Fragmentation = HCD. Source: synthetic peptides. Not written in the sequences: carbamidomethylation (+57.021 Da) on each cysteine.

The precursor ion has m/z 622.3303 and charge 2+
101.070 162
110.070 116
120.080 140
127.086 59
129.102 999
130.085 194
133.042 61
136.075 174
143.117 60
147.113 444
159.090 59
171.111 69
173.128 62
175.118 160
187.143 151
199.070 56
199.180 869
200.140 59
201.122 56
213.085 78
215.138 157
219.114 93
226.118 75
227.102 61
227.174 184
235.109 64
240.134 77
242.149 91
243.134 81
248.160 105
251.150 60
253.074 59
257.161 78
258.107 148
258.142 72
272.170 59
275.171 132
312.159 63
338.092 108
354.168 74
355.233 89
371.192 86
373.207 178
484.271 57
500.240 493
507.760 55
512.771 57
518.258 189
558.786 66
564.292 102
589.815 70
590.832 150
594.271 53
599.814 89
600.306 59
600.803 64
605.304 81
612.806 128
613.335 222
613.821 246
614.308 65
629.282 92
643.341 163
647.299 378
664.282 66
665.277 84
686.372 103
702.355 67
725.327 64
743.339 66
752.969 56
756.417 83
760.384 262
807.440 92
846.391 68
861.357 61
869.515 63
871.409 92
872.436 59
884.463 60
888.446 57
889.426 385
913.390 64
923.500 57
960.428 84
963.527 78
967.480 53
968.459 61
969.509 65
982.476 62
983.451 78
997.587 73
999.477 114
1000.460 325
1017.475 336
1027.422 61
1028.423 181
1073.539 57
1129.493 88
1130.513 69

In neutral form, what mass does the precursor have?
1242.646 Da, found by subtracting 1.00728 from the m/z and multiplying the difference by 2.

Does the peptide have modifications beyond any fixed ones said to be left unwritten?
No, none to report.

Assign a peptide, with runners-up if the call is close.
LIQEIENEQK
Estimated confidence: high, 99%

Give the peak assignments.
y1 +K at 147.113, y2 +Q at 275.171, y4 +NE at 518.258, y5 +E at 647.299, y6 +I at 760.384, y7 +E at 889.426, y8 +Q at 1017.475, b2 +LI at 227.174, b3 +Q at 355.233, b4 +E at 484.271, y1-H2O at 129.102, y1-NH3 at 130.085, y2-H2O at 257.161, y2-NH3 at 258.142, y4-H2O at 500.240, y5-H2O at 629.282, y7-H2O at 871.409, y8-H2O at 999.477, y8-NH3 at 1000.460, a2 at 199.180, precursor-NH3++ at 613.821, int(EI-CO) at 215.138, int(IQ) at 242.149, int(EI) at 243.134, int(QE) at 258.107, int(IQE) at 371.192, immonium Q at 101.070

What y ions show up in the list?
y1, y2, y4, y5, y6, y7 and y8.

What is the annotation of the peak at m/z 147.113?
The peak at m/z 147.113 is the ion y1, which here means the last residue (K), charge 1+.

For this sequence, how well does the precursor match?
That is an error of +0.4 ppm, since the calculated m/z is 622.3301.